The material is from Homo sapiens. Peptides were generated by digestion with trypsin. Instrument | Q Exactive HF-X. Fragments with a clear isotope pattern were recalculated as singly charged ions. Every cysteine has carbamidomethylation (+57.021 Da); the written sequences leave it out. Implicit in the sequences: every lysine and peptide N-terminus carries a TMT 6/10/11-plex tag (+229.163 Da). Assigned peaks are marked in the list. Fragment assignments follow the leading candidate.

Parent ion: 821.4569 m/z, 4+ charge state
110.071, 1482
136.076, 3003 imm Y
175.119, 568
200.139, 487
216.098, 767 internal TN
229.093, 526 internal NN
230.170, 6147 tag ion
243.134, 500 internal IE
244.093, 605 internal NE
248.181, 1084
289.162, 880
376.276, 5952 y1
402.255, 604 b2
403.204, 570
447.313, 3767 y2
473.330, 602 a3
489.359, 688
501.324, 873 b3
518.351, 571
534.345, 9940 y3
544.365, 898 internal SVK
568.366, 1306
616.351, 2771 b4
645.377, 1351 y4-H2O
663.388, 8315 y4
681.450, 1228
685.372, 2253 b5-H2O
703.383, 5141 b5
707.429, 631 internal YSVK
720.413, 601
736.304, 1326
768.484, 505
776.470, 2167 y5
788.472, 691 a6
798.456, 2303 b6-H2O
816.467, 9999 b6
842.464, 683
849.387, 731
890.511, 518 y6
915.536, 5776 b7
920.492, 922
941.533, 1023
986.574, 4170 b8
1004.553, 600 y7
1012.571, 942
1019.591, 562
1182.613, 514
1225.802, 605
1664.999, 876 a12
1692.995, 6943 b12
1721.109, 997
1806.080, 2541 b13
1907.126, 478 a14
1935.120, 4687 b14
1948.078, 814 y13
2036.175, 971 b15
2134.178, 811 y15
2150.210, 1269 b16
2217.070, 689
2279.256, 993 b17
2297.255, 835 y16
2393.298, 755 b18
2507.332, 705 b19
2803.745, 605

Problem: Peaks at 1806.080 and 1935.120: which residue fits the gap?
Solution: Here the gap is 129.040, a match for glutamate (E) with its residue mass of 129.043.

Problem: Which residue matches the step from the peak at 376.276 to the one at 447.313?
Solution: The gap equals 71.037 and corresponds to alanine (A), which has a residue mass of 71.037.

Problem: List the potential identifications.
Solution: TAVDSLVAYSVKIETNENNLESAK
Confidence: 99%

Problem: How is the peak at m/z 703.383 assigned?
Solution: The peak at m/z 703.383 is assigned to b5, which represents the first 5 residues (TAVDS), charge 1+.

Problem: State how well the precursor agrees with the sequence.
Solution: Error in ppm: +0.7 (calculated m/z 821.4564).

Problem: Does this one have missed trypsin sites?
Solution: Number missed: 1, directly after K12.

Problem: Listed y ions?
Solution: y1, y2, y3, y4, y5, y6, y7, y13, y15 and y16.